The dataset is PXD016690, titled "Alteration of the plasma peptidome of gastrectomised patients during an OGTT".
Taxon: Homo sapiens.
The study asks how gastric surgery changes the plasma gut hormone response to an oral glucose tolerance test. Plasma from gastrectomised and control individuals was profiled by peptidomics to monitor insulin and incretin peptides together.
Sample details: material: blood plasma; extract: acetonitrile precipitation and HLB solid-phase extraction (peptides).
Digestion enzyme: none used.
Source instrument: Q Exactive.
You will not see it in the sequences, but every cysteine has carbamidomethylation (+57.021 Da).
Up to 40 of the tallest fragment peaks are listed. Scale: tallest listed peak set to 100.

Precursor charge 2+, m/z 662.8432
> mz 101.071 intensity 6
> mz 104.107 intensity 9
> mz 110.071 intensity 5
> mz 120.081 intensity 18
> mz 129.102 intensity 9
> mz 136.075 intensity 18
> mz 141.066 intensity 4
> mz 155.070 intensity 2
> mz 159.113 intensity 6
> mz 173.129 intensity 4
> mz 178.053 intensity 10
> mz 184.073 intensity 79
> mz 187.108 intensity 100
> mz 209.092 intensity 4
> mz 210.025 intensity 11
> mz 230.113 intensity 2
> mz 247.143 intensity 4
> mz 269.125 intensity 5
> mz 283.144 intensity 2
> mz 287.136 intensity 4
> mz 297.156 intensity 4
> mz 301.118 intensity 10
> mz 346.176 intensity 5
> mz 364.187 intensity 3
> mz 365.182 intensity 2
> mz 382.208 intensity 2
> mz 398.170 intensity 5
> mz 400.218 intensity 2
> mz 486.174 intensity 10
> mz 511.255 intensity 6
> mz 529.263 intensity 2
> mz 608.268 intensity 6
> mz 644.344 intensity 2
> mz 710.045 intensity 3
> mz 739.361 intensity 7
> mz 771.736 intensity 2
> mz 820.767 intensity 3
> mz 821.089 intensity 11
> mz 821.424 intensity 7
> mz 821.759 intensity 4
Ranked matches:
#1 LSYFVELGTQPA | 90%
Modifications: none
Formula: C62H93N13O19
Calculated monoisotopic mass: 1323.6711 Da
Matched intensity: 49%
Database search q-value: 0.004
Organism: Homo sapiens
Observed mass: 1323.672 Da
Residues whose order the peaks leave open: L1-Y3, V5-E6, L7-Q10, P11-A12
Fragment ions:
immonium Q	101.071
immonium F	120.081
immonium Y	136.075
a2	173.129
y2	187.108
internal TQ	230.113
internal FV	247.143
internal GTQ-H2O	269.125
internal GTQ	287.136
y3-H2O	297.156
b3-H2O	346.176
b3	364.187
internal SYF	398.170
internal LGTQ	400.218
b4	511.255
b6	739.361